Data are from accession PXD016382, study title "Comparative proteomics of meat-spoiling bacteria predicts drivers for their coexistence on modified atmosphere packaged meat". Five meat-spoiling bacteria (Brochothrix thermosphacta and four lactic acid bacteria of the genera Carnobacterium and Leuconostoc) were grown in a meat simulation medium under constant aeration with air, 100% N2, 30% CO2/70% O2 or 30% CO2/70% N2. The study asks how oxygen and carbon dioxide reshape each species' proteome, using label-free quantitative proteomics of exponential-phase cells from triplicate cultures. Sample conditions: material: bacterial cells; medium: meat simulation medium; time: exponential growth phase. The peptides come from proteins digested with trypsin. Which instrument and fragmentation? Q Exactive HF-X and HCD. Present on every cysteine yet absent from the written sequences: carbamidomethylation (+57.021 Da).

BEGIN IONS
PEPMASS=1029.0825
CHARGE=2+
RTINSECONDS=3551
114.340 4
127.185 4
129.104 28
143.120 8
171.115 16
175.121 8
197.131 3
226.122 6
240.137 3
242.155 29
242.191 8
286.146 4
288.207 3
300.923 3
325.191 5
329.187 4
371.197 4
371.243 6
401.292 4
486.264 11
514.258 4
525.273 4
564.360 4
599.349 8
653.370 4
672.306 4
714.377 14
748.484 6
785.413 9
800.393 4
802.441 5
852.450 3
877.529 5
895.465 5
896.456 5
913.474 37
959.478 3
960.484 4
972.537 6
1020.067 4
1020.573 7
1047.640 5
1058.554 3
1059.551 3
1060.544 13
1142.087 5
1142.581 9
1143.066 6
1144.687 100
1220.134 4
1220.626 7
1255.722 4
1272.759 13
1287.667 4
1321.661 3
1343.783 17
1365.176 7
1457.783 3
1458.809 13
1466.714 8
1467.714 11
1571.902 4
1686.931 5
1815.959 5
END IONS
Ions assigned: 143.120 (int(GL-CO)); 171.115 (int(GL)); 175.121 (y1+); 226.122 (int(QP)); 242.191 (b2+); 288.207 (y2+); 371.197 (int(GLEA)); 401.292 (y3+); 486.264 (b4+); 525.273 (b10-H2O++); 564.360 (y4+); 599.349 (b5+); 714.377 (b6+); 748.484 (y6+); 785.413 (b7+); 877.529 (y7+); 895.465 (b8-H2O+); 896.456 (b8-NH3+); 913.474 (b8+); 972.537 (y17++); 1020.067 (p-H2O++); 1020.573 (p-NH3++); 1047.640 (y9+); 1144.687 (y10+); 1255.722 (y11-NH3+); 1272.759 (y11+); 1343.783 (y12+); 1458.809 (y13+); 1571.902 (y14+); 1686.931 (y15+); 1815.959 (y16+)
ID: IKEDLDAQPGLEALYLLR - very strong
Elemental formula: C93H153N23O29 | Monoisotopic mass: 2056.1205 Da | Mass error: +14.6 ppm | Bond coverage: 15 of 17 | Protein match: Antibiotic biosynthesis monooxygenase (RAK27_07345, A0AAW9K525) | Protein positions: 95-112 | Species: Carnobacterium maltaromaticum | Precursor neutral mass: 2056.150 Da | Order not shown by the fragments: G10-L11, A13-L14